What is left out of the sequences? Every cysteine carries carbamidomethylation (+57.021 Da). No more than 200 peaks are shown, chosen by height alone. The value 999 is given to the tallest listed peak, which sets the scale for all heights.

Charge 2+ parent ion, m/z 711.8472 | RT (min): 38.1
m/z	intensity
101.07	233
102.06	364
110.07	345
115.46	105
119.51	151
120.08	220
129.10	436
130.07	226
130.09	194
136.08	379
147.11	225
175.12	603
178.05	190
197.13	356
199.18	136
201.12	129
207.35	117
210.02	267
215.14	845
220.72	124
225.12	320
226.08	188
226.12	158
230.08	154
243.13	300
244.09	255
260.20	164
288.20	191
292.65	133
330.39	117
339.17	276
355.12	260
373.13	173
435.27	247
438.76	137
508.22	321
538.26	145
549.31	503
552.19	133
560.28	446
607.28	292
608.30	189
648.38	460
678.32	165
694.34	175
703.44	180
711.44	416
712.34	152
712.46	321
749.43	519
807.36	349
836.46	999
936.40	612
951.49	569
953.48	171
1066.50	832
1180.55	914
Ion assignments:
y7+	836.46
y10+	1180.55
a2+	215.14
y9+	1066.50
y1+	175.12
y8+	951.49
y6+	749.43
y4+	549.31
y5+	648.38
a1+	102.06
b2-H2O+	225.12
b2+	243.13
b3-H2O+	339.17
y3+	435.27
immonium F	120.08
y2+	288.20
internal-ND	230.08
internal-TV	201.12
Peptide: ELNDDSTVNFLR (confident)
Formula: C60H95N17O23
Calculated mass: 1421.6787 Da
Error: +0.8 ppm
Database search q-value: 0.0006
Measured neutral mass: 1421.680 Da
Residues whose order the peaks leave open: E1-L2

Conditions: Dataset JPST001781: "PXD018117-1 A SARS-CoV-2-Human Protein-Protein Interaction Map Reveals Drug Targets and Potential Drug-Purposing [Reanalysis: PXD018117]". Digest: trypsin. What were the spectra measured on? Q Exactive Plus.